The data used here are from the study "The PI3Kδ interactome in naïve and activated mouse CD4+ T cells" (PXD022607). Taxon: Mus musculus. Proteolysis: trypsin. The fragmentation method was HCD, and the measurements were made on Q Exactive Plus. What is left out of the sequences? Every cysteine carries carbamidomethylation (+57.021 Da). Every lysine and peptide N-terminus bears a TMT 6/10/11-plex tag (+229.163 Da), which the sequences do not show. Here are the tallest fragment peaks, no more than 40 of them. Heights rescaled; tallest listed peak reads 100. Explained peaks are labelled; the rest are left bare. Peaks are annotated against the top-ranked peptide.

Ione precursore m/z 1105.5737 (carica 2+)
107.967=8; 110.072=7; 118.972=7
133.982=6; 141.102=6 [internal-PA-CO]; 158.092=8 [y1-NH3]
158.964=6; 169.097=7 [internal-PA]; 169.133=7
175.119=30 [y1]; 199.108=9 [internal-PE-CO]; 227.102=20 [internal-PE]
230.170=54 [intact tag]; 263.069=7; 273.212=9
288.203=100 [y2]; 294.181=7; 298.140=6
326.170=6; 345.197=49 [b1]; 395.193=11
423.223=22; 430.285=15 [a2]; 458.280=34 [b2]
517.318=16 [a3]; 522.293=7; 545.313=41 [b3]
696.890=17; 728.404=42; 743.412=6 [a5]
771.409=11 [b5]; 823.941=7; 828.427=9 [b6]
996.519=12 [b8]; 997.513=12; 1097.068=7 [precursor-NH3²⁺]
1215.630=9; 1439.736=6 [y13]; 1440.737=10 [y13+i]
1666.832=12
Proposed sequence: DLSPEGPAPLTEEELDLR
Chance of being right: 0.90
Not ruled out: -
Calculated mass: 2209.1317 Da
Precursor mass error: +0.5 ppm
Matched intensity: 68%
Bonds covered: 8 of 17
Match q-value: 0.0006
Protein: GEM-interacting protein (Gmip, Q6PGG2)
Location: 73-90
Species: Mus musculus
Neutral mass: 2209.133 Da
Order not shown by the fragments: P4-E5, P7-A8, P9-D16